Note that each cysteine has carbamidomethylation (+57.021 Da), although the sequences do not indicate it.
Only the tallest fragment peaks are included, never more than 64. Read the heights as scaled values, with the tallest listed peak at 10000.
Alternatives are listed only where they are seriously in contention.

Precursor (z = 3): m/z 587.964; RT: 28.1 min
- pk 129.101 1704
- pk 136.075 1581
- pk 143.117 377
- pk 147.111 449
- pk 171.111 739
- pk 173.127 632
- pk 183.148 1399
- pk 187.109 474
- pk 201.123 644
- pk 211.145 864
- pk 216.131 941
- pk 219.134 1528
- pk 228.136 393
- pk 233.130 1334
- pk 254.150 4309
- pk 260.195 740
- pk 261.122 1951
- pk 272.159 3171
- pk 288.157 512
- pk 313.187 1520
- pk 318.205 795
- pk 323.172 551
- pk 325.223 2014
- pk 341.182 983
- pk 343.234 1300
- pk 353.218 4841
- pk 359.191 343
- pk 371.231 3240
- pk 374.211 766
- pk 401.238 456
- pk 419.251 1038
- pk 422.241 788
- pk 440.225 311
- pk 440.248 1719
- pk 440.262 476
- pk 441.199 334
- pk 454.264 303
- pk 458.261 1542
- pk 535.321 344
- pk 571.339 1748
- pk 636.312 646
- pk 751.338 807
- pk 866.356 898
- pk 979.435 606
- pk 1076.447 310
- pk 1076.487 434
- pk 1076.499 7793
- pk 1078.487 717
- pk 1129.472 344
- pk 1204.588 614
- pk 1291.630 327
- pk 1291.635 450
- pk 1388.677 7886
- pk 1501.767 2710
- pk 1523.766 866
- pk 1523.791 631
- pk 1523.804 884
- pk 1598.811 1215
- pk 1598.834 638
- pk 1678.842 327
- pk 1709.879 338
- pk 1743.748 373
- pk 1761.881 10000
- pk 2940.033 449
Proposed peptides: {"YPLPSKPLDDCSELK": 0.99}
PTMs: only the fixed ones
Calculated monoisotopic mass: 1760.8655 Da
Share of listed intensity explained: 48%
Protein match: transketolase (MS3_00001994, A0A922LYI8)
Species: Schistosoma haematobium
Measured neutral mass: 1760.870 Da
Residues whose order the peaks leave open: C11-E13
Peak annotations:
147.11,y_1 +K
260.20,y_2 +L
636.31,y_5 +CSE
751.34,y_6 +D
866.36,y_7 +D
979.44,y_8 +L
1076.49,y_9 +P
1204.59,y_10 +K
1291.63,y_11 +S
1388.68,y_12 +P
1501.77,y_13 +L
1598.81,y_14 +P
261.12,b_2 +YP
374.21,b_3 +L
129.10,y_1-H2O
371.23,y_3-H2O
458.26,y_4-H2O
440.25,b_8-NH3++
233.13,a_2
1761.88,p
313.19,int(PSK)
441.20,int(PLDD)
454.26,int(KPLD)
136.08,imm. Y

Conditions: Species sampled: Schistosoma haematobium. Sample conditions: strain: Egyptian strain. Protease: trypsin. Run on TripleTOF 5600.